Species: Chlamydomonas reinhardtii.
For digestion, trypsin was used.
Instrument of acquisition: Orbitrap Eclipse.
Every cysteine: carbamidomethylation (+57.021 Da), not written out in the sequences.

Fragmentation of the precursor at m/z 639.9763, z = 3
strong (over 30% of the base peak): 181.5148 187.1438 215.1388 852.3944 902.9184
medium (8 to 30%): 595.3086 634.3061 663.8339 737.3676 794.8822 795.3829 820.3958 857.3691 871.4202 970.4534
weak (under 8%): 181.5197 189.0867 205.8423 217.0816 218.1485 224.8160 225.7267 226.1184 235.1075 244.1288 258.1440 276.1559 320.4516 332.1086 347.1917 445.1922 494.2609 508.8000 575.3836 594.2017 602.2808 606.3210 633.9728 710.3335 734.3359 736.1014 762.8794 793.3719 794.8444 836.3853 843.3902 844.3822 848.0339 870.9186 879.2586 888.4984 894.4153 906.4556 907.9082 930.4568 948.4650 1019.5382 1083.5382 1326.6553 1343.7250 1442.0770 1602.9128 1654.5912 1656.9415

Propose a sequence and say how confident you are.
{"ITDDFDKLLM[Oxidation]DTFAEK": "99%"}

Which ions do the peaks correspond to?
187.1438  a2
189.0867  TD-CO internal
215.1388  b2
217.0816  TD internal
244.1288  DK internal
258.1440  y2-H2O
276.1559  y2
332.1086  TDD internal
347.1917  y3
445.1922  b4
494.2609  y4
595.3086  y5
602.2808  y15+++
606.3210  y10++
633.9728  prec-H2O+++
634.3061  prec-NH3+++
663.8339  y11++
710.3335  y6
737.3676  y12++
762.8794  y13-CH4SO++
793.3719  y7-CH4SO
794.8822  y13++
795.3829  y13++ isotope
820.3958  y14-CH4SO++
843.3902  y14-H2O++
852.3944  y14++
857.3691  y7
870.9186  y15-CH4SO++
871.4202  y15-CH4SO++ isotope
902.9184  y15++
906.4556  y8-CH4SO
930.4568  b8-H2O
948.4650  b8
970.4534  y8
1019.5382  y9-CH4SO
1083.5382  y9
1326.6553  y11